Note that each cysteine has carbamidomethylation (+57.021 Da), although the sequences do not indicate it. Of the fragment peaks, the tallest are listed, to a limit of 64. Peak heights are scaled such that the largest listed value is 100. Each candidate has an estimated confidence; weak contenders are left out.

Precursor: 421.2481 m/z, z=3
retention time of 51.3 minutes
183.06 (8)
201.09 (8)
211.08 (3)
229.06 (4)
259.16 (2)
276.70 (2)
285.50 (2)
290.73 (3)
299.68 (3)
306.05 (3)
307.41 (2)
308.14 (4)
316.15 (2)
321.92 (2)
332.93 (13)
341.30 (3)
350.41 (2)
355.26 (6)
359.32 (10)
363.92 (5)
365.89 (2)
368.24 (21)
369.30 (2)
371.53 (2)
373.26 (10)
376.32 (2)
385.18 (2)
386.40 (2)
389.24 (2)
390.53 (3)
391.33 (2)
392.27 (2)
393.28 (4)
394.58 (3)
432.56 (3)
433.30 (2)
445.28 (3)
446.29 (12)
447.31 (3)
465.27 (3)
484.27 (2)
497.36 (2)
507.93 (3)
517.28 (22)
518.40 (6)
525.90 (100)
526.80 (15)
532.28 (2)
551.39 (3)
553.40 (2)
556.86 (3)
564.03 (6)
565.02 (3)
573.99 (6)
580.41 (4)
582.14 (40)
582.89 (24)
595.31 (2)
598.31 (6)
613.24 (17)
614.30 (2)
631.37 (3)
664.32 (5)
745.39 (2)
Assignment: VGRPSTFAISVK, 0.99
Mods: none | Elemental formula: C57H96N16O16 | Theoretical neutral mass: 1260.7190 Da | Precursor mass error: +2.7 ppm | Matched intensity: 28% | Backbone bonds with an ion: 6 of 11 | From protein: DNA topoisomerase 1 (topA, Q601V4) | Protein positions: 478-489 | Protein's organism: Mesomycoplasma hyopneumoniae | Order not shown by the fragments: R3-T6, S10-K12
Fragment matches: 446.29 (y4), 517.28 (y5), 664.32 (y6), 332.93 (y6^2), 553.40 (y10^2), 582.14 (y11^2), 598.31 (b6), 745.39 (b7), 373.26 (b7^2), 465.27 (b9^2), 316.15 (y3-NH3), 447.31 (y4+i), 518.40 (y5+i)

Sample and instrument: Organisms in this study: Mesomycoplasma hyopneumoniae 232 and Mycoplasma feriruminatoris. Whole-proteome label-free shotgun comparison of a slow-growing mycoplasma (M. hyopneumoniae) and a fast-growing one (M. feriruminatoris) to study proteome features linked to growth rate. Cells of each species were grown in their own medium, lysed with urea or SDS buffer, with two biological replicates per condition and species. Sample conditions: strain: 232; material: cells; medium: Hayflick medium without glucose with 0.5% sodium pyruvate; time: 48 h growth. Proteins were cut into peptides with trypsin. The mass spectrometer used was LTQ Orbitrap Velos, with CID as the fragmentation method. The fragment scans are low resolution (about ±0.5 m/z).